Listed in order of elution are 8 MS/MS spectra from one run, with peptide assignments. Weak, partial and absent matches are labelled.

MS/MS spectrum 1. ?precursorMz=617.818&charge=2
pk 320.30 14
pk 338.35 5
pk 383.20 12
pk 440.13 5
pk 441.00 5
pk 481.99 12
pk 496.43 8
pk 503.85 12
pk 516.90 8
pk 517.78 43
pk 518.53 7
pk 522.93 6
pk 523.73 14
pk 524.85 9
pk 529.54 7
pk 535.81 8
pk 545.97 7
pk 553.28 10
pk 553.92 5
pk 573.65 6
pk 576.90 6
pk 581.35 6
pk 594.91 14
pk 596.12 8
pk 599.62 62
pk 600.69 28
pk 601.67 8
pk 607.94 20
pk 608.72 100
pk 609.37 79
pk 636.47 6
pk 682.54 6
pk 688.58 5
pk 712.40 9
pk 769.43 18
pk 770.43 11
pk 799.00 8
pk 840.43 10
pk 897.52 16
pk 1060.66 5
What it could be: unidentified

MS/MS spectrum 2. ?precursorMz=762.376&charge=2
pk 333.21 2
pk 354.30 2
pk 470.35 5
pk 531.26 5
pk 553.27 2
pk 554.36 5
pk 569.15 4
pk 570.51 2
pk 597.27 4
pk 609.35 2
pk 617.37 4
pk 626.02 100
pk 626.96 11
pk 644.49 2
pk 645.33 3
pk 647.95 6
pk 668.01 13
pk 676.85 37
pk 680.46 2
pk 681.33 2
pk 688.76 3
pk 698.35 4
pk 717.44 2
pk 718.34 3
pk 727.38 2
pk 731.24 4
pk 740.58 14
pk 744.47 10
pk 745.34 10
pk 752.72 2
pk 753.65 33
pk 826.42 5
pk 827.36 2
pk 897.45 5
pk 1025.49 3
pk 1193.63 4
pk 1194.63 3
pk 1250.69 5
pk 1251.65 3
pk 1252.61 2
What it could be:
- TATPQQAQEVHE(+57.02)K (confidence 0.45)
- TATPQQAQEVH(+57.02)EK (confidence 0.20)
- TATPQQAQEVHEK(+57.02) (confidence 0.10)
Assigned peaks under the best match:
pk 333.21 2 (y2)
pk 354.30 2 (unknown)
pk 470.35 5 (y3)
pk 531.26 5 (unknown)
pk 553.27 2 (unknown)
pk 554.36 5 (unknown)
pk 569.15 4 (unknown)
pk 570.51 2 (unknown)
pk 597.27 4 (unknown)
pk 609.35 2 (b6-H2O)
pk 617.37 4 (unknown)
pk 626.02 100 (y10 2+)
pk 626.96 11 (unknown)
pk 644.49 2 (unknown)
pk 645.33 3 (unknown)
pk 647.95 6 (unknown)
pk 668.01 13 (unknown)
pk 676.85 37 (unknown)
pk 680.46 2 (unknown)
pk 681.33 2 (unknown)
pk 688.76 3 (unknown)
pk 698.35 4 (unknown)
pk 717.44 2 (unknown)
pk 718.34 3 (unknown)
pk 727.38 2 (unknown)
pk 731.24 4 (unknown)
pk 740.58 14 (unknown)
pk 744.47 10 (unknown)
pk 745.34 10 (unknown)
pk 752.72 2 (unknown)
pk 753.65 33 (p-H2O 2+)
pk 826.42 5 (unknown)
pk 827.36 2 (unknown)
pk 897.45 5 (y7)
pk 1025.49 3 (y8)
pk 1193.63 4 (unknown)
pk 1194.63 3 (unknown)
pk 1250.69 5 (y10)
pk 1251.65 3 (y10 13C)
pk 1252.61 2 (unknown)

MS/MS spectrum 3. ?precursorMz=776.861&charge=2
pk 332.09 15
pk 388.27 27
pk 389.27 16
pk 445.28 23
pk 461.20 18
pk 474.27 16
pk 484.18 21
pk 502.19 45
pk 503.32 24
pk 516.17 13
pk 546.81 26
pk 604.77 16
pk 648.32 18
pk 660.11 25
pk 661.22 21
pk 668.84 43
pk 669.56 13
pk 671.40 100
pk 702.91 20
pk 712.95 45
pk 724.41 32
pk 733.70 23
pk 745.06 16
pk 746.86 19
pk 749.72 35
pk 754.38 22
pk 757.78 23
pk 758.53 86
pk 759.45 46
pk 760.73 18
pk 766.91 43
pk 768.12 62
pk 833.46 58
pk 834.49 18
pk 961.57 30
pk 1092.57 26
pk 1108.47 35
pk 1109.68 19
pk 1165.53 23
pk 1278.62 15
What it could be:
- SEEDMKGSE(+57.02)DLKK (confidence 0.50)
- SEEDMKGSEDLK(+57.02)K (confidence 0.10)
- SEEDMKGSED(+57.02)LKK (confidence 0.05)
Assigned peaks under the best match:
pk 332.09 15 (unknown)
pk 388.27 27 (y3)
pk 389.27 16 (unknown)
pk 445.28 23 (unknown)
pk 461.20 18 (b4)
pk 474.27 16 (unknown)
pk 484.18 21 (unknown)
pk 502.19 45 (unknown)
pk 503.32 24 (y4)
pk 516.17 13 (unknown)
pk 546.81 26 (y9 2+)
pk 604.77 16 (y10 2+)
pk 648.32 18 (unknown)
pk 660.11 25 (unknown)
pk 661.22 21 (unknown)
pk 668.84 43 (y11 2+)
pk 669.56 13 (unknown)
pk 671.40 100 (y5-H2O)
pk 702.91 20 (unknown)
pk 712.95 45 (unknown)
pk 724.41 32 (unknown)
pk 733.70 23 (y12 2+)
pk 745.06 16 (unknown)
pk 746.86 19 (unknown)
pk 749.72 35 (unknown)
pk 754.38 22 (unknown)
pk 757.78 23 (unknown)
pk 758.53 86 (unknown)
pk 759.45 46 (unknown)
pk 760.73 18 (unknown)
pk 766.91 43 (unknown)
pk 768.12 62 (p-H2O 2+)
pk 833.46 58 (y7)
pk 834.49 18 (y7 13C)
pk 961.57 30 (y8)
pk 1092.57 26 (y9)
pk 1108.47 35 (unknown)
pk 1109.68 19 (unknown)
pk 1165.53 23 (b10)
pk 1278.62 15 (b11)

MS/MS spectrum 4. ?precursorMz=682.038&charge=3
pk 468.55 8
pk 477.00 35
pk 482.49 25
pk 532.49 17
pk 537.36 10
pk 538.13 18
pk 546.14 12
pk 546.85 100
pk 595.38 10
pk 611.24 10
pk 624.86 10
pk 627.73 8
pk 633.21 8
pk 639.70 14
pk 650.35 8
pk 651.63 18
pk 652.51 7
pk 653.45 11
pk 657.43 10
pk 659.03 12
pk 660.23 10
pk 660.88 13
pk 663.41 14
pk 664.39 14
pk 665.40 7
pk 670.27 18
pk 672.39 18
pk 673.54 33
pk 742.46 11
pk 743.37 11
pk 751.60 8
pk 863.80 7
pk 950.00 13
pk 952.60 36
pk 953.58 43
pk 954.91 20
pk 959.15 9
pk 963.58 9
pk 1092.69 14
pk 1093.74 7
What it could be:
- KKGQHAAEIQ(+0.98)PLAQSHATK (confidence 0.70)
- KKGQHAAEIQPLAQ(+0.98)SHATK (confidence 0.05)
Assigned peaks under the best match:
pk 468.55 8 (unknown)
pk 477.00 35 (y9 2+)
pk 482.49 25 (b9 2+)
pk 532.49 17 (unknown)
pk 537.36 10 (unknown)
pk 538.13 18 (unknown)
pk 546.14 12 (unknown)
pk 546.85 100 (b10 2+)
pk 595.38 10 (b11 2+)
pk 611.24 10 (unknown)
pk 624.86 10 (unknown)
pk 627.73 8 (unknown)
pk 633.21 8 (unknown)
pk 639.70 14 (y18 3+)
pk 650.35 8 (b6)
pk 651.63 18 (unknown)
pk 652.51 7 (unknown)
pk 653.45 11 (y6-H2O or y12-H2O 2+)
pk 657.43 10 (unknown)
pk 659.03 12 (unknown)
pk 660.23 10 (unknown)
pk 660.88 13 (unknown)
pk 663.41 14 (unknown)
pk 664.39 14 (unknown)
pk 665.40 7 (unknown)
pk 670.27 18 (unknown)
pk 672.39 18 (unknown)
pk 673.54 33 (unknown)
pk 742.46 11 (y7)
pk 743.37 11 (unknown)
pk 751.60 8 (b14 2+)
pk 863.80 7 (b16 2+)
pk 950.00 13 (unknown)
pk 952.60 36 (y9)
pk 953.58 43 (unknown)
pk 954.91 20 (unknown)
pk 959.15 9 (unknown)
pk 963.58 9 (b9)
pk 1092.69 14 (b10)
pk 1093.74 7 (b10 13C)

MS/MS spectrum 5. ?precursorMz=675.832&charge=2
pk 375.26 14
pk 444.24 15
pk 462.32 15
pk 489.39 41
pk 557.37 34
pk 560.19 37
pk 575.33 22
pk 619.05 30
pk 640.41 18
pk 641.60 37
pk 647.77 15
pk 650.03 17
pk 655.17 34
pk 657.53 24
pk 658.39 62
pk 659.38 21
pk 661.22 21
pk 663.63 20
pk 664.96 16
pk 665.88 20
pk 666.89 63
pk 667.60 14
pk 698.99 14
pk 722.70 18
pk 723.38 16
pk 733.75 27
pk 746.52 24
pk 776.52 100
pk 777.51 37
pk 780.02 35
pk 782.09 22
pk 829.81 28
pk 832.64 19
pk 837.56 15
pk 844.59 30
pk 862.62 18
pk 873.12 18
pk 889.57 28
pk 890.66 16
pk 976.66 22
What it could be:
- ASDTSITWNN(+0.98)LK (confidence 0.50)
- ASDTSITWN(+0.98)NLK (confidence 0.45)
Assigned peaks under the best match:
pk 375.26 14 (b4 or y3)
pk 444.24 15 (b5-H2O)
pk 462.32 15 (b5)
pk 489.39 41 (y4)
pk 557.37 34 (b6-H2O)
pk 560.19 37 (unknown)
pk 575.33 22 (b6)
pk 619.05 30 (unknown)
pk 640.41 18 (y11 2+)
pk 641.60 37 (unknown)
pk 647.77 15 (unknown)
pk 650.03 17 (unknown)
pk 655.17 34 (unknown)
pk 657.53 24 (y5-H2O)
pk 658.39 62 (b7-H2O or y5-NH3)
pk 659.38 21 (unknown)
pk 661.22 21 (unknown)
pk 663.63 20 (unknown)
pk 664.96 16 (unknown)
pk 665.88 20 (unknown)
pk 666.89 63 (p-H2O 2+)
pk 667.60 14 (unknown)
pk 698.99 14 (unknown)
pk 722.70 18 (unknown)
pk 723.38 16 (unknown)
pk 733.75 27 (unknown)
pk 746.52 24 (unknown)
pk 776.52 100 (y6)
pk 777.51 37 (y6 13C)
pk 780.02 35 (unknown)
pk 782.09 22 (unknown)
pk 829.81 28 (unknown)
pk 832.64 19 (unknown)
pk 837.56 15 (unknown)
pk 844.59 30 (unknown)
pk 862.62 18 (b8)
pk 873.12 18 (unknown)
pk 889.57 28 (y7)
pk 890.66 16 (y7 13C)
pk 976.66 22 (y8)

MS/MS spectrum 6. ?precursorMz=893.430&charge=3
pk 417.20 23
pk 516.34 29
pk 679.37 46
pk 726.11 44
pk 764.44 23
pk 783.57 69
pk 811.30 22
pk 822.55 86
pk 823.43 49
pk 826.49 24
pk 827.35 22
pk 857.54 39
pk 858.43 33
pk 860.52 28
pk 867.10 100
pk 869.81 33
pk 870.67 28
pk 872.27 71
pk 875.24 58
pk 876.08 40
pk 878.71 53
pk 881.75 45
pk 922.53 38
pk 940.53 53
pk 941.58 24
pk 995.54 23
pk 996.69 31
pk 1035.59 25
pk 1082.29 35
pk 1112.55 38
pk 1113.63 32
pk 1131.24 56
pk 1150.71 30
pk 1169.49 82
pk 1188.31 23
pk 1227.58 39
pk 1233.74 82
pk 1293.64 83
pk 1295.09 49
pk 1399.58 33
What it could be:
- IVKTDEHVIDQGDDGDNFYVIER at M+1 (confidence 0.50)
- IVKTDEHVIDQ(+0.98)GDDGDNFYVIER (confidence 0.35)
Organism: Mus musculus
Assigned peaks under the best match:
pk 417.20 23 (y3)
pk 516.34 29 (y4)
pk 679.37 46 (y5)
pk 726.11 44 (b13 2+)
pk 764.44 23 (y13 2+)
pk 783.57 69 (b14 2+)
pk 811.30 22 (unknown)
pk 822.55 86 (unknown)
pk 823.43 49 (unknown)
pk 826.49 24 (y6)
pk 827.35 22 (unknown)
pk 857.54 39 (unknown)
pk 858.43 33 (unknown)
pk 860.52 28 (b16-H2O 2+)
pk 867.10 100 (unknown)
pk 869.81 33 (unknown)
pk 870.67 28 (unknown)
pk 872.27 71 (unknown)
pk 875.24 58 (unknown)
pk 876.08 40 (unknown)
pk 878.71 53 (y15 2+)
pk 881.75 45 (unknown)
pk 922.53 38 (b8)
pk 940.53 53 (y7)
pk 941.58 24 (y7 13C)
pk 995.54 23 (unknown)
pk 996.69 31 (y17 2+)
pk 1035.59 25 (b9)
pk 1082.29 35 (unknown)
pk 1112.55 38 (y9)
pk 1113.63 32 (y9 13C)
pk 1131.24 56 (b20 2+)
pk 1150.71 30 (b10)
pk 1169.49 82 (y20 2+)
pk 1188.31 23 (unknown)
pk 1227.58 39 (y10)
pk 1233.74 82 (unknown)
pk 1293.64 83 (unknown)
pk 1295.09 49 (unknown)
pk 1399.58 33 (y12)

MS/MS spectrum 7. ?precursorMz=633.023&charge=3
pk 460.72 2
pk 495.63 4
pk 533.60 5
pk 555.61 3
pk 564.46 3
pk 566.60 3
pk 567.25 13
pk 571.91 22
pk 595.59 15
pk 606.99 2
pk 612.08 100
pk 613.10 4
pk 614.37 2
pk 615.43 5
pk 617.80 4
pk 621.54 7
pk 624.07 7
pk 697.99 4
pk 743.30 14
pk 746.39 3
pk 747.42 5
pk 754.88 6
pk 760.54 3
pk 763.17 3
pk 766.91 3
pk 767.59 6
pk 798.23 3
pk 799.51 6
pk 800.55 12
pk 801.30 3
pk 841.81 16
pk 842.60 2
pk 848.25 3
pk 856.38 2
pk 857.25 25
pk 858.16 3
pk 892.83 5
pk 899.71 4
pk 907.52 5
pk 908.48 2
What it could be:
- LAN(+0.98)LSKHPKFEEILTR (confidence 0.80)
Assigned peaks:
pk 460.72 2 (unknown)
pk 495.63 4 (unknown)
pk 533.60 5 (unknown)
pk 555.61 3 (unknown)
pk 564.46 3 (unknown)
pk 566.60 3 (unknown)
pk 567.25 13 (y9 2+)
pk 571.91 22 (y14 3+)
pk 595.59 15 (y15 3+)
pk 606.99 2 (unknown)
pk 612.08 100 (unknown)
pk 613.10 4 (unknown)
pk 614.37 2 (unknown)
pk 615.43 5 (unknown)
pk 617.80 4 (unknown)
pk 621.54 7 (unknown)
pk 624.07 7 (unknown)
pk 697.99 4 (unknown)
pk 743.30 14 (y12 2+ or y6-NH3)
pk 746.39 3 (unknown)
pk 747.42 5 (b7-H2O)
pk 754.88 6 (unknown)
pk 760.54 3 (y6)
pk 763.17 3 (unknown)
pk 766.91 3 (unknown)
pk 767.59 6 (unknown)
pk 798.23 3 (unknown)
pk 799.51 6 (y13 2+)
pk 800.55 12 (unknown)
pk 801.30 3 (unknown)
pk 841.81 16 (unknown)
pk 842.60 2 (unknown)
pk 848.25 3 (unknown)
pk 856.38 2 (unknown)
pk 857.25 25 (y14 2+)
pk 858.16 3 (unknown)
pk 892.83 5 (unknown)
pk 899.71 4 (unknown)
pk 907.52 5 (y7)
pk 908.48 2 (y7 13C)

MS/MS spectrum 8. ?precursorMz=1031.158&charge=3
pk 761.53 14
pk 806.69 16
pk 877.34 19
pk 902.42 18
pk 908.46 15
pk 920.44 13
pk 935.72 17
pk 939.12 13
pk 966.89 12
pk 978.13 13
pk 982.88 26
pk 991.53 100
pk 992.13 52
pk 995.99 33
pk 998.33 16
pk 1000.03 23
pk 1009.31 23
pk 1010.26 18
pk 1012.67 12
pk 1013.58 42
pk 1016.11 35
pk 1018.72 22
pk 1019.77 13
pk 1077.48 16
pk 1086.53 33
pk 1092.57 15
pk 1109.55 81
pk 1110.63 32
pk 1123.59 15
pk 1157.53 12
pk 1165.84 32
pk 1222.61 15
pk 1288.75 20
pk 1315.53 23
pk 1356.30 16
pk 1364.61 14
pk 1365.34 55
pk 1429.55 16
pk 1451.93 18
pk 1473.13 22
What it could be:
- VITNQYNSPTGLYSSEN(+0.98)ISNFNNAVESK (confidence 0.65)
- VITNQYNSPTGLYSSENISN(+0.98)FNNAVESK (confidence 0.05)
Assigned peaks under the best match:
pk 761.53 14 (y7)
pk 806.69 16 (unknown)
pk 877.34 19 (unknown)
pk 902.42 18 (y16 2+ or b8-H2O)
pk 908.46 15 (y8)
pk 920.44 13 (b8)
pk 935.72 17 (b17 2+)
pk 939.12 13 (unknown)
pk 966.89 12 (unknown)
pk 978.13 13 (unknown)
pk 982.88 26 (unknown)
pk 991.53 100 (unknown)
pk 992.13 52 (b18 2+)
pk 995.99 33 (unknown)
pk 998.33 16 (unknown)
pk 1000.03 23 (unknown)
pk 1009.31 23 (unknown)
pk 1010.26 18 (unknown)
pk 1012.67 12 (unknown)
pk 1013.58 42 (unknown)
pk 1016.11 35 (unknown)
pk 1018.72 22 (unknown)
pk 1019.77 13 (unknown)
pk 1077.48 16 (unknown)
pk 1086.53 33 (y20 2+)
pk 1092.57 15 (b20 2+ or y10-NH3)
pk 1109.55 81 (y10)
pk 1110.63 32 (y10 13C)
pk 1123.59 15 (unknown)
pk 1157.53 12 (unknown)
pk 1165.84 32 (b21 2+)
pk 1222.61 15 (y11)
pk 1288.75 20 (b12)
pk 1315.53 23 (b24 2+)
pk 1356.30 16 (b25-H2O 2+)
pk 1364.61 14 (unknown)
pk 1365.34 55 (b25 2+)
pk 1429.55 16 (unknown)
pk 1451.93 18 (b13)
pk 1473.13 22 (b27 2+)

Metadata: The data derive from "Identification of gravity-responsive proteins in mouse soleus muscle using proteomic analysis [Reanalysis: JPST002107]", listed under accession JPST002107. The sample analysed here came from Mus musculus. The sample was digested using trypsin. How were the spectra acquired? On LTQ Orbitrap Elite, using CID. Low-resolution MS/MS; allow 0.5 m/z on fragment masses.